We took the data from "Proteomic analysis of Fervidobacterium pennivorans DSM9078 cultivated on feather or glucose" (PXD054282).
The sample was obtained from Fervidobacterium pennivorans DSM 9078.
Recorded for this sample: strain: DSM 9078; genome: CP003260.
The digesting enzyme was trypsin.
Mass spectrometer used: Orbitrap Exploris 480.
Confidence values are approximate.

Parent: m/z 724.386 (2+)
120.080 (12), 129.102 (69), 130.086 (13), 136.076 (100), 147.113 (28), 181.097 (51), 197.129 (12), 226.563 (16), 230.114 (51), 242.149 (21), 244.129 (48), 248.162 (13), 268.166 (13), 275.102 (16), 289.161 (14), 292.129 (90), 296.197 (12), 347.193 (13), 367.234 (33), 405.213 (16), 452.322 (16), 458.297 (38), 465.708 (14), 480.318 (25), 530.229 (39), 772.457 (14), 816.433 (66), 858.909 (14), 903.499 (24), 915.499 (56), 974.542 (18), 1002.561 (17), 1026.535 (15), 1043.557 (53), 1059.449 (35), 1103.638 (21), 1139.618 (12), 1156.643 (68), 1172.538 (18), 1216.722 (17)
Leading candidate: YQLQVSNNLVRN - strong
Elemental formula: C62H102N20O20; Matched intensity: 43%; Backbone bonds with an ion: 5 of 11; Measured neutral mass: 1446.757 Da; Peptide ends: one end was not made by the enzyme
Identified fragments:
Imm-Y	136.076
QL internal	242.149
b2-NH3	275.102
y2	289.161
b2	292.129
b3	405.213
y7	816.433
y8	915.499
y9-NH3	1026.535
y9	1043.557
y10-NH3	1139.618
y10	1156.643